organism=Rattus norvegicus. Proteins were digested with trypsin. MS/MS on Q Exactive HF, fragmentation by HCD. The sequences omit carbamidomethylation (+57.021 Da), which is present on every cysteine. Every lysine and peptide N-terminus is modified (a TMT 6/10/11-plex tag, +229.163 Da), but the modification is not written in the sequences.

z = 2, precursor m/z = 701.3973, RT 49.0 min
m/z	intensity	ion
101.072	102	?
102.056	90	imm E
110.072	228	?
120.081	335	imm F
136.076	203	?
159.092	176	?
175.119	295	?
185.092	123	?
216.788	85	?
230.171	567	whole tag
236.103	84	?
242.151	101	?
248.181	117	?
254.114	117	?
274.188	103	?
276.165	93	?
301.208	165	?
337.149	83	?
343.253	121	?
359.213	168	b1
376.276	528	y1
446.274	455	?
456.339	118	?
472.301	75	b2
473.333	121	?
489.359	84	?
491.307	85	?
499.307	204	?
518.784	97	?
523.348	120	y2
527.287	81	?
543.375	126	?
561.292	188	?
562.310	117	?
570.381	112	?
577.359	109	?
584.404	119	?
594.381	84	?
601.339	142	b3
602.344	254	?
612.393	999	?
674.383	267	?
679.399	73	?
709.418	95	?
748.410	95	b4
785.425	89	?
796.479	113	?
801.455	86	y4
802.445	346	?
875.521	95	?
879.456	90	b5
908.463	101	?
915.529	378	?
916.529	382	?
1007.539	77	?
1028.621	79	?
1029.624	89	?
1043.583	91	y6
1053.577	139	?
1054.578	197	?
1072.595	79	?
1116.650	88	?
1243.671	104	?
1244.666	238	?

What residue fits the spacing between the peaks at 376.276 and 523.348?
Delta = 147.072; match: phenylalanine (F) (residue mass 147.068).

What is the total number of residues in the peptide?
The peptide has 7 residues.

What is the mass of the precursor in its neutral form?
First m/z − 1.00728, then × 2: 1400.780 Da.

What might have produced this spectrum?
ELEFMFK (high, 99%)
Another precursor seems to contribute: APTLPSSTSILQLDGLTR, 3+, precursor 700.40. Ions: y1 175.119, y2 276.165, y4 446.274, b3 499.307, b4 612.393, y6 674.383, b6 796.479, y7 802.445, y8 915.529